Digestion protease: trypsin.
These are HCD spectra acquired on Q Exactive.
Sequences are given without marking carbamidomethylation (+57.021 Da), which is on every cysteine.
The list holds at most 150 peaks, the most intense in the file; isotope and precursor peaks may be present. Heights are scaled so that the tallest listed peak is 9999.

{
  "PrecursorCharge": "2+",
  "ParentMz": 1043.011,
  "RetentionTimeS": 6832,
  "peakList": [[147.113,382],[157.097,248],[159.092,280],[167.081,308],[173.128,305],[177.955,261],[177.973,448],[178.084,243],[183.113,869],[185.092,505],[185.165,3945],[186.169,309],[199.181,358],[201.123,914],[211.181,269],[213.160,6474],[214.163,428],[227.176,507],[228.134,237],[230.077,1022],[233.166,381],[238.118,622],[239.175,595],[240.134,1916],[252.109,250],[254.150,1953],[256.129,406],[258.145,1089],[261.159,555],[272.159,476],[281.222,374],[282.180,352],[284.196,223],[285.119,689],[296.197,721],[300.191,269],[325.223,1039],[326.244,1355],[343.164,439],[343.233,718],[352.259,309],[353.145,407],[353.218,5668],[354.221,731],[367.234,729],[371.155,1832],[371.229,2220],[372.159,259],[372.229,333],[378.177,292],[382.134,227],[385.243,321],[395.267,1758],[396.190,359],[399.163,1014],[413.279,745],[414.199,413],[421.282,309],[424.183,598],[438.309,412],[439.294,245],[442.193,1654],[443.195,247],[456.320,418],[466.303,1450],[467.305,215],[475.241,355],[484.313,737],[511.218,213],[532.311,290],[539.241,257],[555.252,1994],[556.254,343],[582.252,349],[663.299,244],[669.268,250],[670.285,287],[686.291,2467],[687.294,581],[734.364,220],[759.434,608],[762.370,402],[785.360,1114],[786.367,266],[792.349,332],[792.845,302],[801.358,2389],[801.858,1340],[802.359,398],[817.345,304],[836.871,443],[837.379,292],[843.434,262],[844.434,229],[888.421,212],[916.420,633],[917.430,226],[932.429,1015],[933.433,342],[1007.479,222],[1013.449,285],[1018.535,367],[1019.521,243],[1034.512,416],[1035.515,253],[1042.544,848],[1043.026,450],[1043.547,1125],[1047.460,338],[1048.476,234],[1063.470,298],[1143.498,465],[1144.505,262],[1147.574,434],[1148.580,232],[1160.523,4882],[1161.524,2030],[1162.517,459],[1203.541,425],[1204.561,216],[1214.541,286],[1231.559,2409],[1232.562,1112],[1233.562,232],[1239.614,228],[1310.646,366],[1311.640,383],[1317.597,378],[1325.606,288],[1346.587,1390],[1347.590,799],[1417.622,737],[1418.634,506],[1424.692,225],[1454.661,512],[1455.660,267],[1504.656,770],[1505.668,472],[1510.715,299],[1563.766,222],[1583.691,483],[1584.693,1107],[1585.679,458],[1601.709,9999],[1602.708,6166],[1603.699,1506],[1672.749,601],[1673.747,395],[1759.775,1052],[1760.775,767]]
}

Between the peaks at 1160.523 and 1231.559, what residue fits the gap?
With a residue mass of 71.037, alanine (A) matches the gap of 71.036.

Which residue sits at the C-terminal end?
Glutamate, E.

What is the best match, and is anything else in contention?
VIISAPSADAPMFVMGVNHE
Assignment confidence: 0.99

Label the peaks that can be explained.
285.12 y2 +HE; 399.16 y3 +N; 555.25 y5 +GV; 686.29 y6 +M; 785.36 y7 +V; 932.43 y8 +F; 1063.47 y9 +M; 1160.52 y10 +P; 1231.56 y11 +A; 1346.59 y12 +D; 1417.62 y13 +A; 1504.66 y14 +S; 1601.71 y15 +P; 801.36 y15(2+); 1672.75 y16 +A; 836.87 y16(2+); 1759.78 y17 +S; 213.16 b2 +VI; 326.24 b3 +I; 413.28 b4 +S; 484.31 b5 +A; 382.13 y3-NH3; 669.27 y6-NH3; 1143.50 y10-NH3; 1214.54 y11-NH3; 1583.69 y15-H2O; 1584.69 y15-NH3; 792.35 y15-H2O(2+); 395.27 b4-H2O; 466.30 b5-H2O; 185.17 a2; 456.32 a5; 157.10 internal GV; 167.08 internal PS-H2O; 173.13 internal IS-CO; 183.11 internal IS-H2O; 185.09 internal PS; 199.18 internal II-CO; 201.12 internal IS; 227.18 internal II; 238.12 internal SAP-H2O; 252.11 internal NH; 254.15 internal ISA-H2O; 256.13 internal SAP; 272.16 internal ISA; 343.16 internal SAPS; 371.16 internal PSAD; 385.24 internal IISA; 442.19 internal PSADA; 475.24 internal PMFV; 663.30 internal PMFVMG; 186.17 a2 iso1; 214.16 b2 iso1; 372.16 internal PSAD iso1; 443.20 internal PSADA iso1; 467.31 b5-H2O iso1; 556.25 y5 iso1; 687.29 y6 iso1; 786.37 y7 iso1; 792.85 y15-H2O(2+) iso1; 801.86 y15(2+) iso1; 802.36 y15(2+) iso2; 837.38 y16(2+) iso1; 933.43 y8 iso1; 1144.51 y10-NH3 iso1; 1161.52 y10 iso1; 1162.52 y10 iso2; 1232.56 y11 iso1; 1233.56 y11 iso2; 1347.59 y12 iso1; 1418.63 y13 iso1; 1505.67 y14 iso1; 1602.71 y15 iso1; 1603.70 y15 iso2; 1673.75 y16 iso1; 1760.78 y17 iso1

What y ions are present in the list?
y2, y3, y5, y6, y7, y8, y9, y10, y11, y12, y13, y14, y15, y16 and y17.

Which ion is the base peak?
m/z 1601.709 is due to y15, that is, the last 15 residues (PSADAPMFVMGVNHE), charge 1+.

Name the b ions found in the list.
b2, b3, b4 and b5.